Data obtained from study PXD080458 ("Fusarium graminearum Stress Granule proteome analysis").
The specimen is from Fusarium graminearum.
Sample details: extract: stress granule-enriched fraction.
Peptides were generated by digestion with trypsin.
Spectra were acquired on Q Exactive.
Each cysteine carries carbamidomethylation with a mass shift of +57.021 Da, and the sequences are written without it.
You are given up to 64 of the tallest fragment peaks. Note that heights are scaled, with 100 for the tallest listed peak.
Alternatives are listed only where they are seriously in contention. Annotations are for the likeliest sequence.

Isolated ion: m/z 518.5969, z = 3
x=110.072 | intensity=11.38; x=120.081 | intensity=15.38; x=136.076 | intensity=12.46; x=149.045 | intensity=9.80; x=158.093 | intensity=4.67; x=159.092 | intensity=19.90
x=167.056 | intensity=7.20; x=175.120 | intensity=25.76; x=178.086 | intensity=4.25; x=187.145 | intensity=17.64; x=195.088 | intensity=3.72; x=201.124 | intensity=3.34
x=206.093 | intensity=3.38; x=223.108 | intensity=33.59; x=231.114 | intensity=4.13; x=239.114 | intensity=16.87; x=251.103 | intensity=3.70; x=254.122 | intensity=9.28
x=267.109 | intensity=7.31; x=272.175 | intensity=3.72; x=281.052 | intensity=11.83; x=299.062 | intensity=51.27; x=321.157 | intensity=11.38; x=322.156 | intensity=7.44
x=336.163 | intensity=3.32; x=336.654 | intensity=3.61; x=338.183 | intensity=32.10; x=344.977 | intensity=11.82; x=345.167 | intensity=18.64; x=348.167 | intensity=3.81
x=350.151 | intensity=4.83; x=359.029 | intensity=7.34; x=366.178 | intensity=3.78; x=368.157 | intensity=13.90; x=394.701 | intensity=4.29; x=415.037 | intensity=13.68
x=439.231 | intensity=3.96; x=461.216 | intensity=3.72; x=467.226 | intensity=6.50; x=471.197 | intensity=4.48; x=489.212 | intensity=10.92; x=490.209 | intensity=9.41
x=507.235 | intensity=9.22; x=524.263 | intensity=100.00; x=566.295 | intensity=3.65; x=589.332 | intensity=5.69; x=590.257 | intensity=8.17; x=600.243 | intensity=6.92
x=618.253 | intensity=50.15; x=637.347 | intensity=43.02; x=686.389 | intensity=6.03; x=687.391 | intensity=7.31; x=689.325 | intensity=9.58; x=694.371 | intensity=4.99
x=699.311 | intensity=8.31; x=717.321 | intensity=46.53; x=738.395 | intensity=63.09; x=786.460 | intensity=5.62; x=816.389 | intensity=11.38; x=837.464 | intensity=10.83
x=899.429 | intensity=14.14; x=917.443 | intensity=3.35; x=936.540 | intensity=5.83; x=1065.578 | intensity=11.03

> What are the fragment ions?
ion	m/z
y1 +R	175.120
y2 +Y	338.183
y3 +W	524.263
y4 +L	637.347
y5 +T	738.395
y6 +V	837.464
y7 +V	936.540
y8 +E	1065.578
b2 +SY	251.103
b4 +TH	489.212
b5 +E	618.253
b6 +V	717.321
b7 +V	816.389
b8 +T	917.443
y1-17	158.093
y2-17	321.157
y3-17	507.235
y3-17^2+	254.122
b4-18	471.197
b5-18	600.243
b6-18	699.311
b8-18	899.429
a2	223.108
a4	461.216
a5	590.257
a6	689.325
int VT	201.124
int TH	239.114
int HE	267.109
int WY-28	322.156
int HEV-18	348.167
int WY	350.151
int HEV	366.178
int THE	368.157
int THEV	467.226
Imm-H	110.072
Imm-Y	136.076
Imm-W	159.092

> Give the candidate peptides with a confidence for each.
  SYTHEVVTLWYR | 99%

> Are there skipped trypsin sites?
None were missed.